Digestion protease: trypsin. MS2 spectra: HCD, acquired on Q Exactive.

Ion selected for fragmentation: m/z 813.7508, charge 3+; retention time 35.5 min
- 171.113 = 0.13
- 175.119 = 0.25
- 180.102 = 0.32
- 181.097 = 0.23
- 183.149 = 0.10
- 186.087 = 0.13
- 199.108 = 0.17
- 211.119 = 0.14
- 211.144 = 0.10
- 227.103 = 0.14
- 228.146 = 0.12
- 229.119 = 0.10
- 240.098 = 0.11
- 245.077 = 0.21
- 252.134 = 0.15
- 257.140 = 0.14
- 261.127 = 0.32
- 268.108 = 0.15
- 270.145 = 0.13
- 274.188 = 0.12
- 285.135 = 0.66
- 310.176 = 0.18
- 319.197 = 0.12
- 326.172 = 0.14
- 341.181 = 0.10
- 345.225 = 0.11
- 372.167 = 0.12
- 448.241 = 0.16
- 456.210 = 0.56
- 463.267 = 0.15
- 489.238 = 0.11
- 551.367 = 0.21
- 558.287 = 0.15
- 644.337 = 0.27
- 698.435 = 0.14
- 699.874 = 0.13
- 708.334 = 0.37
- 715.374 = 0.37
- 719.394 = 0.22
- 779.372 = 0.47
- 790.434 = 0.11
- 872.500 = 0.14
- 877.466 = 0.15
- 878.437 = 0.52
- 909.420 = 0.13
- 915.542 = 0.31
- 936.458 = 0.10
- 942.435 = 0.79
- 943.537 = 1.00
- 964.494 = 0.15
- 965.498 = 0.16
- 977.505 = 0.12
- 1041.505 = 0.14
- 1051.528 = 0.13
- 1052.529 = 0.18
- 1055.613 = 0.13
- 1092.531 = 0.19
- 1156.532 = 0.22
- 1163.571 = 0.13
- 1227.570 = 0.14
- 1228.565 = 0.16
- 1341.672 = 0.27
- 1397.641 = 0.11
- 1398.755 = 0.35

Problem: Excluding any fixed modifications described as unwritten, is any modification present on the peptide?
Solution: Yes. What should be reported: oxidation on M19.

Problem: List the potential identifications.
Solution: ARPLLFSSAPTAADVYASM(ox)EAVR
Assignment confidence: confident
Competing matches: none found

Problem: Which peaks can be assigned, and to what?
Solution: {"943.537": "b9", "942.435": "y8", "456.210": "internal-PTAAD", "878.437": "y8-CH4SO", "779.372": "y7", "708.334": "y6", "715.374": "y7-CH4SO", "915.542": "a9", "644.337": "y6-CH4SO", "175.119": "y1", "1156.532": "y10", "551.367": "b5", "1092.531": "y10-CH4SO", "1228.565": "y11 isotope", "252.134": "internal-APT-H2O", "463.267": "b9-H2O 2+", "1041.505": "y9", "211.119": "b2-NH3", "872.500": "b8", "698.435": "b6", "1227.570": "y11", "270.145": "internal-APT", "1163.571": "y11-CH4SO", "699.874": "b14 2+", "274.188": "y2", "977.505": "y9-CH4SO", "228.146": "b2", "345.225": "y3", "341.181": "internal-APTA"}